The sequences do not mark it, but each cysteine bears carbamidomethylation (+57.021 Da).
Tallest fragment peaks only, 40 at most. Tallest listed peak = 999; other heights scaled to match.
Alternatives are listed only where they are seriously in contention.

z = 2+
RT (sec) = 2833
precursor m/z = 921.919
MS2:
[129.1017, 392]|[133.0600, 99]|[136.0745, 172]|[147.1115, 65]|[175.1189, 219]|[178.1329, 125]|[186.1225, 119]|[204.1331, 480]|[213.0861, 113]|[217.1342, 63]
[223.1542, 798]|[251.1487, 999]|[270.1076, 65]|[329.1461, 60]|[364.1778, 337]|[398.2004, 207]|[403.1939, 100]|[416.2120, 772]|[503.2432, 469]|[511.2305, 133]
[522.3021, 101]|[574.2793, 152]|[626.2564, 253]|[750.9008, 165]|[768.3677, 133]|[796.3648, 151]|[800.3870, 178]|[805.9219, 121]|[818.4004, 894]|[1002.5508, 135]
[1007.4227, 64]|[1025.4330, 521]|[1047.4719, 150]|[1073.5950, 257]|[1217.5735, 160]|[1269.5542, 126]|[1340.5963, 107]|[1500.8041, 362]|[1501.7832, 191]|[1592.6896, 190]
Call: HLMEDGLGGDPFASPDGK
Confidence: near certain, 99%
PTMs: none; Molecular formula: C79H119N21O28S; Calculated monoisotopic mass: 1841.8254 Da; Share of listed intensity explained: 80%; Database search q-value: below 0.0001; From protein: Iron starvation induced protein (ISIP1, B7GA90); Organism: Phaeodactylum tricornutum; Observed mass: 1841.823 Da; Order not fixed by the main ion series: H1-L2, M3-E4, G6-L7, G8-D10, P11-F12, P15-D16
Peaks accounted for:
| m/z | ion |
|---|---|
| 251.1487 | b2 |
| 818.4004 | y8 |
| 223.1542 | a2 |
| 416.2120 | y4 |
| 1025.4330 | b10 |
| 204.1331 | y2 |
| 503.2432 | y5 |
| 129.1017 | y1-H2O |
| 364.1778 | b3-H2O |
| 626.2564 | b5 |
| 398.2004 | y4-H2O |
| 1592.6896 | y16 |
| 800.3870 | y8-H2O |
| 1217.5735 | y13 |
| 574.2793 | y6 |
| 796.3648 | b7 |
| 1047.4719 | y11 |
| 511.2305 | b4 |
| 768.3677 | a7 |
| 1269.5542 | b12 |
| 186.1225 | y2-H2O |
| 213.0861 | internal-DP |
| 1340.5963 | b13 |
| 403.1939 | internal-PFAS |
| 270.1076 | internal-GDP |
| 147.1115 | y1 |
| 1007.4227 | b10-H2O |

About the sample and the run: In terms of species, the sample is from Phaeodactylum tricornutum. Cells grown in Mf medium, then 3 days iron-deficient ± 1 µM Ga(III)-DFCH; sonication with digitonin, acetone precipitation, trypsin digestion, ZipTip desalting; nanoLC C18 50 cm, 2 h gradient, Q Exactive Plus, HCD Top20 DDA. Conditions of this sample: material: cells. The enzyme used for digestion was trypsin. Analysis was carried out on Q Exactive Plus.